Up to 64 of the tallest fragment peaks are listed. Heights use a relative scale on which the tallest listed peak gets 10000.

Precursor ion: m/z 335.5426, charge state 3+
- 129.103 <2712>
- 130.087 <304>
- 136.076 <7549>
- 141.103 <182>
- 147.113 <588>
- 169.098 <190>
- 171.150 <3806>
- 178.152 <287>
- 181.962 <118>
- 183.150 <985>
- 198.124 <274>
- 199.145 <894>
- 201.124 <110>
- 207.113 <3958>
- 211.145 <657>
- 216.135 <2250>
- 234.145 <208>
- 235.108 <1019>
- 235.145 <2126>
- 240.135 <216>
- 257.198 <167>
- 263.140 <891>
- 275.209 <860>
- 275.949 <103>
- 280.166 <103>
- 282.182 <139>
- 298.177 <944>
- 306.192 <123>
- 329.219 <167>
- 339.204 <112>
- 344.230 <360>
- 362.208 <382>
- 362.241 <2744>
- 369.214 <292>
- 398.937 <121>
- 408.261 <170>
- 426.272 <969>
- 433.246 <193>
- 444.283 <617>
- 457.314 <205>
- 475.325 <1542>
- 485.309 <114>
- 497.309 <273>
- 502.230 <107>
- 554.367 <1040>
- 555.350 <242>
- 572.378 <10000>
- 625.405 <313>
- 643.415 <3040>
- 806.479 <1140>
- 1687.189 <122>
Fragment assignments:
| m/z | ion |
|---|---|
| 572.38 | y5 |
| 136.08 | Imm-Y |
| 207.11 | internal YA-CO |
| 171.15 | a2 |
| 643.42 | y6 |
| 362.24 | y3 |
| 129.10 | y1-H2O |
| 216.14 | internal SK |
| 235.15 | internal VY-CO |
| 475.33 | y4 |
| 806.48 | y7 |
| 554.37 | y5-H2O |
| 235.11 | internal YA |
| 183.15 | internal PL-CO |
| 426.27 | internal PLSK |
| 298.18 | internal PLS |
| 199.15 | b2 |
| 263.14 | internal VY |
| 275.21 | y2 |
| 211.15 | internal PL |
| 147.11 | y1 |
| 362.21 | b3 |
| 344.23 | y3-H2O |
| 625.41 | y6-H2O |
| 130.09 | y1-NH3 |
| 369.21 | internal APLS |
| 198.12 | internal SK-H2O |
| 555.35 | y5-NH3 |
| 457.31 | y4-H2O |
| 433.25 | b4 |
| 169.10 | internal AP |
| 141.10 | internal AP-CO |
| 257.20 | y2-H2O |
| 329.22 | internal LSK |
| 282.18 | internal APL |
| 201.12 | internal LS |
| 280.17 | internal PLS-H2O |
Best candidate: VVYAPLSKK [very high]
Mods: none; Calculated monoisotopic mass: 1003.6066 Da; Cleavages seen: 7 of 8; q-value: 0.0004; From protein: Lymphoid-specific helicase (HELLS, Q9NRZ9); Protein positions: 467-475; Organism: Homo sapiens; Observed mass: 1003.606 Da; Order not shown by the fragments: none

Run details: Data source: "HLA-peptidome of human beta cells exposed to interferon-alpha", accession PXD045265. This one is from Homo sapiens. Recorded for this sample: strain: ECN90 beta-cell line; material: pancreatic beta cells; treatment: interferon-alpha; fraction: even HPLC fractions pool. Sample preparation did not include digestion with a protease. Instrument: Q Exactive HF.